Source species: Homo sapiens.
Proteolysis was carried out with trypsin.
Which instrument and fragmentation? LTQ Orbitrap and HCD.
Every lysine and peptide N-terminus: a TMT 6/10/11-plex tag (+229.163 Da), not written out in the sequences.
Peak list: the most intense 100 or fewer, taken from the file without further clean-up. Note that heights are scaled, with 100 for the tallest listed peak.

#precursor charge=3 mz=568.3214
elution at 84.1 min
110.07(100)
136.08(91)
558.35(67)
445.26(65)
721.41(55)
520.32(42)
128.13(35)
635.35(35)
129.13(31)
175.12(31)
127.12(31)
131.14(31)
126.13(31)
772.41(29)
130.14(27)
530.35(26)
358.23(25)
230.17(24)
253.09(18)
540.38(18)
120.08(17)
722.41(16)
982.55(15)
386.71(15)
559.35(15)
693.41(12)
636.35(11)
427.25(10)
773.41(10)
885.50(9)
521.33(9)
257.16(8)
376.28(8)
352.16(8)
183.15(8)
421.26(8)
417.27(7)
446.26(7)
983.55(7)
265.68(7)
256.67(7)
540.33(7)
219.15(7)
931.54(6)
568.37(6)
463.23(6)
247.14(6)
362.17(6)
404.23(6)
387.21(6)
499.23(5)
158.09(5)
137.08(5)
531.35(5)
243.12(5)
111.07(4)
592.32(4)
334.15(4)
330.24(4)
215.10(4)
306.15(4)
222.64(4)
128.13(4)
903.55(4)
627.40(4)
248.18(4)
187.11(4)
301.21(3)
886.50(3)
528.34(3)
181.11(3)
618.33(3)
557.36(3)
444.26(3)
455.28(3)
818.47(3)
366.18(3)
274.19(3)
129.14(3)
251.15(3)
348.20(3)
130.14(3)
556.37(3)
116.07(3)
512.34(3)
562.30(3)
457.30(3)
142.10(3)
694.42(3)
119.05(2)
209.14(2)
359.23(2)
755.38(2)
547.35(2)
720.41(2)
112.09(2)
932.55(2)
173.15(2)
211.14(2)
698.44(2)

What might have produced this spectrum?
QSIYPLHDVFVR (secure)

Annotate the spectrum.
175.12 is y1; 274.19 is y2; 421.26 is y3; 520.32 is y4; 635.35 is y5; 772.41 is y6; 386.71 is y6^2; 885.50 is y7; 982.55 is y8; 358.23 is b1; 445.26 is b2; 558.35 is b3; 721.41 is b4; 818.47 is b5; 931.54 is b6; 592.32 is b8^2; 158.09 is y1-NH3; 257.16 is y2-NH3; 404.23 is y3-NH3; 618.33 is y5-NH3; 755.38 is y6-NH3; 427.25 is b2-H2O; 540.33 is b3-H2O; 330.24 is a1; 417.27 is a2; 530.35 is a3; 693.41 is a4; 903.55 is a6; 183.15 is int(PL-CO); 187.11 is int(DV-CO); 211.14 is int(PL); 215.10 is int(DV); 219.15 is int(VF-CO); 247.14 is int(VF); 251.15 is int(LH); 253.09 is int(HD); 348.20 is int(PLH); 352.16 is int(HDV); 362.17 is int(DVF); 366.18 is int(LHD); 463.23 is int(PLHD); 499.23 is int(HDVF); 562.30 is int(PLHDV); 110.07 is immonium H; 112.09 is immonium R-NH3; 120.08 is immonium F; 136.08 is immonium Y; 230.17 is intact tag; 126.13 is reporter; 127.12 is reporter; 128.13 is reporter; 128.13 is reporter; 129.13 is reporter; 129.14 is reporter; 130.14 is reporter; 130.14 is reporter; 131.14 is reporter; 111.07 is immonium H+i; 137.08 is immonium Y+i; 359.23 is b1+i; 387.21 is y6^2+i; 446.26 is b2+i; 521.33 is y4+i; 531.35 is a3+i; 559.35 is b3+i; 636.35 is y5+i; 694.42 is a4+i; 722.41 is b4+i; 773.41 is y6+i; 886.50 is y7+i; 932.55 is b6+i; 983.55 is y8+i

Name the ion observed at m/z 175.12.
That's y1 at m/z 175.12, in other words the last residue (R), charge 1+.

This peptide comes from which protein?
Small ribosomal subunit protein eS1 (RPS3A, P61247), residues 202 to 213.

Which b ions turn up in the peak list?
b1, b2, b3, b4, b5, b6 and b8.

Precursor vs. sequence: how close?
Compared with the calculated m/z (568.3208), the error amounts to +1.1 ppm.